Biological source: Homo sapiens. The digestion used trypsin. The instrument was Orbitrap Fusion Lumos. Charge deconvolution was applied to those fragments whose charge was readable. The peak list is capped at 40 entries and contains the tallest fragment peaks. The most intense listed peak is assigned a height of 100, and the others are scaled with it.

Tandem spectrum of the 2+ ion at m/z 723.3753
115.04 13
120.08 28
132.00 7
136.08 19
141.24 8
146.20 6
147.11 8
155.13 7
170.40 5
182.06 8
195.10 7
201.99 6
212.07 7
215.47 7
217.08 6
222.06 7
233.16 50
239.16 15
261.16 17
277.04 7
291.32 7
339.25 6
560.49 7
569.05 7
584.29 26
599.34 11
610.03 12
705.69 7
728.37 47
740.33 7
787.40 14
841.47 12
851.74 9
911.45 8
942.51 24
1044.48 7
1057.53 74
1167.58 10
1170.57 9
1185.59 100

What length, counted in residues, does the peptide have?
Peptide length = 12 residues.

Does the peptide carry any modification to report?
The answer is yes: a heavy SILAC label on K12.

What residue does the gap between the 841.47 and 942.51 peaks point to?
The observed gap, 101.04, agrees with the residue mass of threonine (T), 101.05.

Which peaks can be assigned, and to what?
1185.59: y10 | 1057.53: y9 | 233.16: a2 | 728.37: y6 | 120.08: imm(F) | 584.29: y10-18^2+ | 942.51: y8 | 261.16: b2 | 841.47: y7 | 599.34: y5 | 1167.58: y10-18 | 155.13: y1 | 339.25: y3 | 217.08: internal DT

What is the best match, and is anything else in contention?
FLQDTIEEMALK[Label:13C(6)15N(2)] [high, 99%]

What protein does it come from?
Mitochondrial proton/calcium exchanger protein (LETM1, O95202), residues 263 to 274.

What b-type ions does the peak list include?
b2.

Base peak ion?
mz=1185.59; ion=y10; description=the last 10 residues (QDTIEEMALK), charge 1+